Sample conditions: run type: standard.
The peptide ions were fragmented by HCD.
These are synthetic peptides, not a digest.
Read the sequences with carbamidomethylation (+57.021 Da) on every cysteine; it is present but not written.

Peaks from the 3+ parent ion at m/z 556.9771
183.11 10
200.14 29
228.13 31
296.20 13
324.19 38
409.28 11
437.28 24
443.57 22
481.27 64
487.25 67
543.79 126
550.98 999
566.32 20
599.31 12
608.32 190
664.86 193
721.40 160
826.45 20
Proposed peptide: QVILELPEQSEKQK (highly likely, 90%)
Modified residues: none; Monoisotopic mass: 1667.9094 Da; Error: +0.0 ppm; Explained intensity: 97%; Neutral mass: 1667.909 Da
Peak identities: 487.25 -> y8 2+, 543.79 -> y9 2+ +L, 608.32 -> y10 2+ +E, 664.86 -> y11 2+ +L, 443.57 -> y11 3+, 721.40 -> y12 2+ +I, 481.27 -> y12 3+, 228.13 -> b2 +QV, 599.31 -> y10-H2O 2+, 324.19 -> b3-NH3, 437.28 -> b4-NH3, 566.32 -> b5-NH3, 200.14 -> a2, 550.98 -> prec-H2O 3+